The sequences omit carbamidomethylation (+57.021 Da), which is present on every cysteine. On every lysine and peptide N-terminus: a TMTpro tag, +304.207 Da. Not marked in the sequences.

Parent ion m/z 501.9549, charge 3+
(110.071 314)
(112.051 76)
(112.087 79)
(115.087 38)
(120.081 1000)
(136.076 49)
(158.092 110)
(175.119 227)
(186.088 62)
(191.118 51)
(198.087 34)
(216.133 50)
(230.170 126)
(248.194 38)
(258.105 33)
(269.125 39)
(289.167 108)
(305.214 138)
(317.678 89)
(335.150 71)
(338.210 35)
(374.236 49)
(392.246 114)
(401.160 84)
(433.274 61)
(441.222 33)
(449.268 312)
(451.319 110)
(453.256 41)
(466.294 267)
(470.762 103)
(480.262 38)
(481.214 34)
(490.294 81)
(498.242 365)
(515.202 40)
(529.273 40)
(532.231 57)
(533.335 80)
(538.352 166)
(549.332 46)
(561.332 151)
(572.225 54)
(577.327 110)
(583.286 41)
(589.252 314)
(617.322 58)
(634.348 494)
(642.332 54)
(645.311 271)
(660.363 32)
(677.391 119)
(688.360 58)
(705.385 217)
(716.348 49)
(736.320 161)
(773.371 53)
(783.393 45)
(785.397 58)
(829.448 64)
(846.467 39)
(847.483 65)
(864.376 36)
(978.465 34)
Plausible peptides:
1. QGAPGNHSK, 90%
PTMs: only the fixed ones | Elemental formula: C52[13C]14H108N16[15N]4O19 | Monoisotopic mass: 1502.8451 Da | Precursor error: -1.5 ppm | Bonds covered: 7 of 8 | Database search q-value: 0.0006 | Precursor neutral mass: 1502.843 Da | Order taken from the database: G5-N6
Fragment assignments: 110.071: imm H, 305.214: intact tag, 338.210: y3^2, 433.274: b1, 451.319: y1, 490.294: b2, 533.335: a3, 538.352: y2, 561.332: b3, 829.448: b6, 846.467: y5

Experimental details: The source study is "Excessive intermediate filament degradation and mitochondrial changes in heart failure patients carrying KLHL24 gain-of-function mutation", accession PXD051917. Sampled organism(s): Homo sapiens. The study asks how a gain-of-function mutation in the ubiquitin ligase adaptor KLHL24 causes heart failure. It compares patient-derived induced pluripotent stem cell cardiomyocytes carrying the mutation with gene-repaired isogenic controls by TMT proteomics, and patient left ventricle tissue with control tissue by label-free proteomics. Digest: trypsin. Acquisition details: instrument Orbitrap Exploris 480, fragmentation HCD.